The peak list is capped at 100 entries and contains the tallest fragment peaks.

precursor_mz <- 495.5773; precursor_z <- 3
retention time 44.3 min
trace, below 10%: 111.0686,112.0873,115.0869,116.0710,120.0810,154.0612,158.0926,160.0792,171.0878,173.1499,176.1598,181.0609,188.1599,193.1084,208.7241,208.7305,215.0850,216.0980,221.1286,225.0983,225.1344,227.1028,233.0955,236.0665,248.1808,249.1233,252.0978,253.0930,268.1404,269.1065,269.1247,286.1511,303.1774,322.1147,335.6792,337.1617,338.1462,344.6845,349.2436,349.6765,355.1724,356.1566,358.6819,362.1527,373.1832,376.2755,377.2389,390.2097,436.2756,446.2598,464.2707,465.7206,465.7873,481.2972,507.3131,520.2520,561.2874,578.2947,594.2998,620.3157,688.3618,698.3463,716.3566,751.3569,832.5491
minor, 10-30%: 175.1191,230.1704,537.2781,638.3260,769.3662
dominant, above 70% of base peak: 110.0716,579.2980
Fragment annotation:
175.1191	y1
303.1774	y2
390.2097	y3
537.2781	y4
638.3260	y5
769.3662	y6
377.2389	b1
464.2707	b2
579.2980	b3
716.3566	b4
358.6819	b4(2+)
158.0926	y1-17
286.1511	y2-17
373.1832	y3-17
520.2520	y4-17
620.3157	y5-18
751.3569	y6-18
446.2598	b2-18
561.2874	b3-18
698.3463	b4-18
349.6765	b4-18(2+)
465.7206	b6-18(2+)
349.2436	a1
436.2756	a2
688.3618	a4
215.0850	MT-18 internal
216.0980	SQ internal
221.1286	TF-28 internal
225.0983	DH-28 internal
233.0955	MT internal
249.1233	TF internal
253.0930	DH internal
269.1065	HM internal
110.0716	immonium H
112.0873	immonium R-17
120.0810	immonium F
230.1704	tag ion
Best candidate: [TMT6plex]-FSDHMTFSQR
Certainty: very strong, 99%
Elemental formula: C62[13C]4H98N17[15N]O19S | Mass error: +1.3 ppm | Explained intensity: 83% | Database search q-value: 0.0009 | Protein match: UDP-glucuronosyltransferase 1A6 (UGT1A6, P19224) | Protein positions: 199-208 | Protein's organism: Homo sapiens | Stretches of unproven order: none

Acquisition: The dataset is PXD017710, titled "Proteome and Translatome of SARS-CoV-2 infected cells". Sample species: Homo sapiens. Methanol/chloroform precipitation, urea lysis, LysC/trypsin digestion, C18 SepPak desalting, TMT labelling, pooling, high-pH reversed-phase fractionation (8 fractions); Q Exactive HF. Conditions of this sample: run type: fraction series; material: cells; fraction: 8. For digestion, trypsin was used. Spectra from Q Exactive HF, fragmentation method HCD.